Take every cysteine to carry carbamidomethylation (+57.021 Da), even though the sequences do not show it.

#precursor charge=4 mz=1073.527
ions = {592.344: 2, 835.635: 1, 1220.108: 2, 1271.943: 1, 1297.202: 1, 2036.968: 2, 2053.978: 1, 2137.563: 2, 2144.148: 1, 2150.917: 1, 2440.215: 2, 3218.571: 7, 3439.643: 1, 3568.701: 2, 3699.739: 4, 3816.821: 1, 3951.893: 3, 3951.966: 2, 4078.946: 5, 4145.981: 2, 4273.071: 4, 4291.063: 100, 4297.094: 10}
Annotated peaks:
prec: 4291.063
y34: 4078.946
y31: 3699.739
b5: 592.344
y20 2+: 1220.108
y30: 3568.701
y29: 3439.643
Shortlist:
#1 VIEHIMEDLDTNADKQLSFEEFIMLMARLTWASHEK (60%)
Observed mass: 4290.079 Da

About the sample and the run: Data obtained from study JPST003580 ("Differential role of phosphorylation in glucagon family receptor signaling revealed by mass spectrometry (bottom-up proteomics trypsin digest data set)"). Sample species: Homo sapiens. The study asks which C-terminal tail residues of glucagon-family class B1 GPCRs (GCGR, GIPR, GLP-1R) become phosphorylated after agonist stimulation. In this bottom-up dataset, HEK293-derived cells transiently expressing FLAG-tagged GCGR or GIPR were stimulated for 10 min with 1 µM native peptide agonist or DMSO vehicle. In a further GCGR experiment, cells were treated with a biotinylated agonist or antagonist and the receptor was enriched on streptavidin. Receptors were immunoprecipitated or enriched and digested with trypsin for phosphopeptide quantification. Recorded for this sample: strain: FreeStyle 293-F; material: cells; treatment: glucagon (1-29); dose: 1 µM; time: 10 min. Enzymatic digestion was performed using trypsin.